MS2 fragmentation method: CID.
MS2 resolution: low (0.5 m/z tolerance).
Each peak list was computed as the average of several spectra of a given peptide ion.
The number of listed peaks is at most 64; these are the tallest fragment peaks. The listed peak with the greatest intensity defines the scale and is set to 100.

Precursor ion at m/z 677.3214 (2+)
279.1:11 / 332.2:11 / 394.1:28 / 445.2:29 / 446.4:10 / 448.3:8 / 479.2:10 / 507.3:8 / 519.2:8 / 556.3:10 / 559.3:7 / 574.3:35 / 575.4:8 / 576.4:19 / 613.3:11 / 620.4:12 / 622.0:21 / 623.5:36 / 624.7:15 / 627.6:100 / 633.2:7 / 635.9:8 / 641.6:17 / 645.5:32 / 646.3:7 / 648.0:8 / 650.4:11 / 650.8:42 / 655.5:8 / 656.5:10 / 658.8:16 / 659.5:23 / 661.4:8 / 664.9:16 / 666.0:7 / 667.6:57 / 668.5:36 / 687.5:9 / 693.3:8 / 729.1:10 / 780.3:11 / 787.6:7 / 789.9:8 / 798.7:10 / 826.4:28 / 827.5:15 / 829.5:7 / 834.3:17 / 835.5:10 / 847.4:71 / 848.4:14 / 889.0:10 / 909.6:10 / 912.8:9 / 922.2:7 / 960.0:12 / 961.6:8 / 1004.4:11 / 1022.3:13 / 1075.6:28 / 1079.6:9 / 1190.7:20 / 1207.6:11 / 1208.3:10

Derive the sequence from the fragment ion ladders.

With a charge of 2+, the precursor at m/z 677.3214 amounts to 1352.628 Da as a neutral molecule.

y series, C-terminal residue first, counted from water plus a proton (19.018):
y? 332.2: +313.2 = an unresolved gap
y? 445.2: +113.0 = L/I
y? 574.3: +129.1 = E
y? 687.5: +113.2 = L/I
y? 847.4: +159.9 = a gap (could be C + G, in either order)
y? 1075.6: +228.2 = a gap (could be D + L/I, or E + V, or M + P, or N + N, in either order)
y? 1190.7: +115.1 = D
Remaining mass between the last y ion and MH+: 162.9 = Y

Here is the b series, read from the N-terminus and starting from a proton (1.007):
b2 279.1: +278.1 = a gap (could be D + Y, or F + M, or M + M(+15.99), in either order)
b3 394.1: +115.0 = D
b4 507.3: +113.2 = L/I
b6 780.3: +273.0 = a gap (could be S + W, in either order)
b8 1022.3: +242.0 = a gap (could be E + L/I, or K/Q + N, in either order)
b9 1079.6: +57.3 = G
b10 1207.6: +128.0 = K/Q
Remaining mass between the last b ion and MH+ - H2O: 128.0 = K/Q

Partial sequence: YDDL<gap 159.9>LELG(K/Q)(K/Q). L stands for leucine or isoleucine, which have the same mass.

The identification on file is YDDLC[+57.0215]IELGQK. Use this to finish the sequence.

159.9 Da is C[+57.0215], whose residues add up to 160.031.
Peptide mass: 1352.628 Da (calculated).

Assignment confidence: 99%
What each peak is:
y3 +GQK	332.2
y4 +L	445.2
y5 +E	574.3
y6 +I	687.5
y7 +C[+57.0215]	847.4
y9 +DL	1075.6
y10 +D	1190.7
b2 +YD	279.1
b3 +D	394.1
b4 +L	507.3
b6 +C[+57.0215]I	780.3
b8 +EL	1022.3
b9 +G	1079.6
b10 +Q	1207.6
y5-H2O	556.3
y7-H2O	829.5
b8-H2O	1004.4
a4	479.2
y4 iso1	446.4
y5 iso1	575.4
y7 iso1	848.4